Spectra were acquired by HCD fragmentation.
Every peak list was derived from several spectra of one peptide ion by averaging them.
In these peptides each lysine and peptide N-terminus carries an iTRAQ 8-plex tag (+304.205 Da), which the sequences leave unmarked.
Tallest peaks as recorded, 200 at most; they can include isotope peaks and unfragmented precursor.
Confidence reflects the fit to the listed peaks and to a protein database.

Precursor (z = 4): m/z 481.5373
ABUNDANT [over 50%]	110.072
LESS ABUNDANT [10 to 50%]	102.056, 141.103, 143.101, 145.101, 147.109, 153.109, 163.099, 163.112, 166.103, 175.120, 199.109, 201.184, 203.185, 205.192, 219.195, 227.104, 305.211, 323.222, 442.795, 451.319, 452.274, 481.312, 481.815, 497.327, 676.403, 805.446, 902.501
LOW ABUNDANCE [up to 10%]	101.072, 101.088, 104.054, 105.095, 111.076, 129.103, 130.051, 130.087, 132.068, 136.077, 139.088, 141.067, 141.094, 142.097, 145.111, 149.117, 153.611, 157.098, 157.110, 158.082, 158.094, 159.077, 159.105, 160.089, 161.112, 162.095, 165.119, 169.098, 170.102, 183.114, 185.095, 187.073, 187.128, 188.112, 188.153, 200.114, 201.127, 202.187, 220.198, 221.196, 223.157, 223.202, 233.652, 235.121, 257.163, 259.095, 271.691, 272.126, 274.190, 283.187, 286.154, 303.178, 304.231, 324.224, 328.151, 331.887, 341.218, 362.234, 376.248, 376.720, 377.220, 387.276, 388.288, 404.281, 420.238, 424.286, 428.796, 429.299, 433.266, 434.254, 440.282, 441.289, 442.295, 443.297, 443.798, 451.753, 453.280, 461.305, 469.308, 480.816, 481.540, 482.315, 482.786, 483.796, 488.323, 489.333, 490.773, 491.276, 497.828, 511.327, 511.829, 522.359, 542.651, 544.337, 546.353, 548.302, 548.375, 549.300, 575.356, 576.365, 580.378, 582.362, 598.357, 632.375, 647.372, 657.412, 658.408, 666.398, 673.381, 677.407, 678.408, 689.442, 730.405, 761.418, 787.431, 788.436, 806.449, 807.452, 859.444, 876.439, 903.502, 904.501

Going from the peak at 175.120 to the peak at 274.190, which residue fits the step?
The spacing comes out at 99.070. That corresponds to valine (V), residue mass 99.068.

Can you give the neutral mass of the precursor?
Using (m/z − 1.00728) × 4, the mass is 1922.120 Da.

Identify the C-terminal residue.
The residue is arginine (R).

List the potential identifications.
FKHPETSTLVR (99%)

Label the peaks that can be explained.
102.056 imm. E
110.072 imm. H
111.076 imm. H+i
157.110 y1-18
158.094 y1-17
175.120 y1
257.163 y2-17
274.190 y2
305.211 tag ion
328.151 PET internal
341.218 b3^3
387.276 y3
424.286 a1
442.795 b2^2
443.297 b2^2+i
443.798 b2^2+2i
451.753 y8^2
481.540 parent^4
488.323 y4
489.333 y4+i
511.327 b3^2
511.829 b3^2+i
575.356 y5
576.365 y5+i
676.403 y6
677.407 y6+i
678.408 y6+2i
787.431 y7-18
788.436 y7-18+i
805.446 y7
806.449 y7+i
807.452 y7+2i
902.501 y8
903.502 y8+i
904.501 y8+2i

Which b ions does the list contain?
b2 and b3.

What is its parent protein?
Esterase FrsA (frsA, P04335), residues 15 to 25.

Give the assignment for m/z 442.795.
Peak at m/z 442.795, assigned b2^2: the first 2 residues (FK), charge 2+.

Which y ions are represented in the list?
y1, y2, y3, y4, y5, y6, y7 and y8.